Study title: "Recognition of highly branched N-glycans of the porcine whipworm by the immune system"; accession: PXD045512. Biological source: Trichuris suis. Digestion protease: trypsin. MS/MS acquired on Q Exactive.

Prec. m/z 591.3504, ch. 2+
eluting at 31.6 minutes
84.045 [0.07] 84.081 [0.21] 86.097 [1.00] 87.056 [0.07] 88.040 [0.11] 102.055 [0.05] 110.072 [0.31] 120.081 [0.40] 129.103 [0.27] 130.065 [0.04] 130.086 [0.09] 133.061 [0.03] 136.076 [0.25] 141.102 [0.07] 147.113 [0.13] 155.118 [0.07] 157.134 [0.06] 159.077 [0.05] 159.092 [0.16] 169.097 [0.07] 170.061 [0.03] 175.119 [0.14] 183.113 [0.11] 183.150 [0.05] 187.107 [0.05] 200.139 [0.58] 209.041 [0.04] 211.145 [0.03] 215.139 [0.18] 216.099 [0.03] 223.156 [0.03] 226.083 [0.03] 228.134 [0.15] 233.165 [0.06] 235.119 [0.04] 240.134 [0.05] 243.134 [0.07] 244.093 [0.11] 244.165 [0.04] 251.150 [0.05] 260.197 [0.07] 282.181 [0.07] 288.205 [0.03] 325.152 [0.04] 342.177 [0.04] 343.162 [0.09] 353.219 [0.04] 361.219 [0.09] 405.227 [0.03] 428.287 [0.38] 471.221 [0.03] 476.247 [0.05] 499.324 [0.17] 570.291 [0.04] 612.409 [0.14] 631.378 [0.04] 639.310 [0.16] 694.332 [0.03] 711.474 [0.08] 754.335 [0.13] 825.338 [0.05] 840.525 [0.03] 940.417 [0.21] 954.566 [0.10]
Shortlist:
* NINEVIAPALK (0.99)
Elemental formula: C53H92N14O16
Theoretical neutral mass: 1180.6816 Da
Intensity explained: 57%
Cleavages seen: 8 of 10
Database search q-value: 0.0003
Stretches of unproven order: N1-I2, P8-A9
Assignments:
imm(E-H2O) 84.045
imm(K-NH3) 84.081
imm(L/I) 86.097
a1+ 87.056
imm(E) 102.055
y1-H2O+ 129.103
y1-NH3+ 130.086
AP-CO internal 141.102
y1+ 147.113
AP internal 169.097
a2+ 200.139
NE-CO internal 216.099
NE-H2O internal 226.083
b2+ 228.134
APA internal 240.134
NE internal 244.093
y2+ 260.197
IAP internal 282.181
b3-NH3+ 325.152
b3+ 342.177
NEV internal 343.162
IAPA internal 353.219
y4+ 428.287
b4+ 471.221
y5+ 499.324
b5+ 570.291
y6+ 612.409
y7+ 711.474
y8+ 840.525
y9+ 954.566